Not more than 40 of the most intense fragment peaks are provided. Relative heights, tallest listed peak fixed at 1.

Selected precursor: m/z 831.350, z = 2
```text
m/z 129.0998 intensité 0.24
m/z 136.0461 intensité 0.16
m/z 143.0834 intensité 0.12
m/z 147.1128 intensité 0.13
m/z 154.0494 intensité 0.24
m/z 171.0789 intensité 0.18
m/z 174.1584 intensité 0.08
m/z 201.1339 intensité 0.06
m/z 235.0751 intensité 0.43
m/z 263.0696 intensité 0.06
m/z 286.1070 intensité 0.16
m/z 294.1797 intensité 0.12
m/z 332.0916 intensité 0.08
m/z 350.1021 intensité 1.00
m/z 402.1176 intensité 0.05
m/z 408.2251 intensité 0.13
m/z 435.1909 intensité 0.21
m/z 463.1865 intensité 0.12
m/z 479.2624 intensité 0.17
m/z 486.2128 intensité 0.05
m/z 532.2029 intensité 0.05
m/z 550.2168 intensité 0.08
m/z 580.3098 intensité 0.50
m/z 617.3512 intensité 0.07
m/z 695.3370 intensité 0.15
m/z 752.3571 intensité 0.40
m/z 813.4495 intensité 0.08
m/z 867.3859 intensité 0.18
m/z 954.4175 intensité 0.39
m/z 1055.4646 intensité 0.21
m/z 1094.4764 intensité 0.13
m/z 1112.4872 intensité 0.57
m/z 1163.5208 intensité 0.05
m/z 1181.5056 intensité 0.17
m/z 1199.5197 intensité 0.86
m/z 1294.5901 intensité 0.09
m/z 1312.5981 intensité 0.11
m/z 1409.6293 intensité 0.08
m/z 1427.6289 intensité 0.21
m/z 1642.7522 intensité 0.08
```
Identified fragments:
mz,ion
147.11,y(1)
235.08,b(2)
263.07,M(ox)D internal
294.18,y(2)
332.09,b(3)-H2O
350.10,b(3)
408.23,y(3)
435.19,a(4)
463.19,b(4)
479.26,y(4)
532.20,b(5)-H2O
550.22,b(5)
580.31,y(5)
695.34,y(6)
752.36,y(7)
867.39,y(8)
954.42,y(9)
1055.46,y(10)
1094.48,y(11)-H2O
1112.49,y(11)
1181.51,y(12)-H2O
1199.52,y(12)
1294.59,y(13)-H2O
1312.60,y(13)
1409.63,y(14)-H2O
1427.63,y(14)
Potential peptides:
1. SM(ox)DLSGTSDGN(deam)TANFK (prob. 99%)
Modified residues: oxidation on M2 and deamidation on N11
Theoretical neutral mass: 1660.6886 Da
Cleavages seen: 14 of 15
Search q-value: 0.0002
Stretches of unproven order: S1-M2

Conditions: The proteins were cleaved with trypsin.